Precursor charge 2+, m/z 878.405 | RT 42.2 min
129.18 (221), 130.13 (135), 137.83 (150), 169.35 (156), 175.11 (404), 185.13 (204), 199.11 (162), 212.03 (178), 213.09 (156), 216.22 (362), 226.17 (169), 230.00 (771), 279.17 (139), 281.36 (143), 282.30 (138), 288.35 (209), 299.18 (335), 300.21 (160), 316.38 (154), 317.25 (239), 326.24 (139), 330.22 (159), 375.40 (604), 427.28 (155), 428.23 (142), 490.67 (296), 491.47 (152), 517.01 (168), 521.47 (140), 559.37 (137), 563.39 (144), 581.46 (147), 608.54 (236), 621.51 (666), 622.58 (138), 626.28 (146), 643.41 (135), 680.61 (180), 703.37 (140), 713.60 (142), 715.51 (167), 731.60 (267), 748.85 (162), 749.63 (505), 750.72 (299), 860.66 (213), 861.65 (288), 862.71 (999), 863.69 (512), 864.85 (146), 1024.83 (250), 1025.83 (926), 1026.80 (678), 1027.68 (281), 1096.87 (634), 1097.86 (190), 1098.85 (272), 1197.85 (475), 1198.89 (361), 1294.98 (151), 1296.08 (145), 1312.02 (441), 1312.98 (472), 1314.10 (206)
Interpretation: DNSQNTAYLQMN(+0.98)SLR
Certainty: very high, 98%
PTMs: deamidation on N12 | Calculated mass: 1754.7894 Da | Bonds covered: 12 of 14 | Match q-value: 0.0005 | Measured neutral mass: 1754.795 Da | Order not fixed by the main ion series: D1-S3
Interpreted peaks: y1 175.11 | y2 288.35 | b3 317.25 | y3 375.40 | b4-H2O 427.28 | y4 490.67 | b5 559.37 | y5 621.51 | y5 isotope 622.58 | b6-NH3 643.41 | b7-H2O 713.60 | b7 or y6-H2O 731.60 | y6 749.63 | y6 isotope 750.72 | y7 862.71 | y7 isotope 863.69 | y8 1025.83 | y8 isotope 1026.80 | y9 1096.87 | y9 isotope 1097.86 | y10 1197.85 | y10 isotope 1198.89 | y11 1312.02

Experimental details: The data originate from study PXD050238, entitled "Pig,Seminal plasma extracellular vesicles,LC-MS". Source organism: Sus scrofa domesticus. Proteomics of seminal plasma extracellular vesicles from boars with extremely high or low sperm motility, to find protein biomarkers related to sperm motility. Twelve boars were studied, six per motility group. Sample details: strain: Yorkshire; material: seminal plasma extracellular vesicles; extract: ultracentrifugation-isolated vesicles, urea lysis, FASP trypsin digest. The peptides come from proteins digested with trypsin. Fragmentation was carried out by HCD, with Orbitrap Fusion as the instrument. Fragment m/z values are accurate only to about 0.5.